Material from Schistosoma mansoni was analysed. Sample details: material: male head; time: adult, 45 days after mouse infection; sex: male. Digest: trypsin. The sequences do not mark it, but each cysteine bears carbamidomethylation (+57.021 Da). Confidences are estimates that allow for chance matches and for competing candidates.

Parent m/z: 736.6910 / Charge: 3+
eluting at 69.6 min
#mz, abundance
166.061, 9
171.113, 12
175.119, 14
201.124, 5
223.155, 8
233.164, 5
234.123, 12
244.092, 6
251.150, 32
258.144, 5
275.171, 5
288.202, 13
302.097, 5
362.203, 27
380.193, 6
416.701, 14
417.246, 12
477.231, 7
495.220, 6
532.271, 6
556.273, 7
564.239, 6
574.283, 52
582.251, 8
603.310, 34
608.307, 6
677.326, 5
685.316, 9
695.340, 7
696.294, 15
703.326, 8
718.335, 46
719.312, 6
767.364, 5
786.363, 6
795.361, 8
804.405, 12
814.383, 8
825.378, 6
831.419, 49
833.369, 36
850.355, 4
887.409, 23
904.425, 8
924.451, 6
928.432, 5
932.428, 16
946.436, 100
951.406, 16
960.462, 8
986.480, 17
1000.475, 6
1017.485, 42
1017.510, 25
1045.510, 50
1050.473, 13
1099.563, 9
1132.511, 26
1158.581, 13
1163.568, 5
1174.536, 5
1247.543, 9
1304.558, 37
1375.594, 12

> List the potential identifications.
LHEDLSHNVLVTM[+15.9949]EPDSGAK
Confidence: very strong

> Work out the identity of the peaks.
201.124 → y2-NH3
223.155 → a2
251.150 → b2
258.144 → y3-NH3
275.171 → y3
362.203 → y4
380.193 → b3
416.701 → b7(2+)
477.231 → y5
495.220 → b4
556.273 → y6-H2O
574.283 → y6
608.307 → b5
677.326 → b6-H2O
685.316 → y7-H2O
695.340 → b6
703.326 → y7
786.363 → y8-CH4SO
814.383 → b7-H2O
850.355 → y8
887.409 → y9-CH4SO
928.432 → b8-H2O
946.436 → b8
951.406 → y9
986.480 → y10-CH4SO
1017.510 → a9
1045.510 → b9
1050.473 → y10
1099.563 → y11-CH4SO
1158.581 → b10
1163.568 → y11

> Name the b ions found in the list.
b2, b3, b4, b5, b6, b7, b8, b9 and b10.

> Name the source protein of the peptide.
Voltage-dependent anion-selective channel,putative (G4M1U8), residues 88 to 107.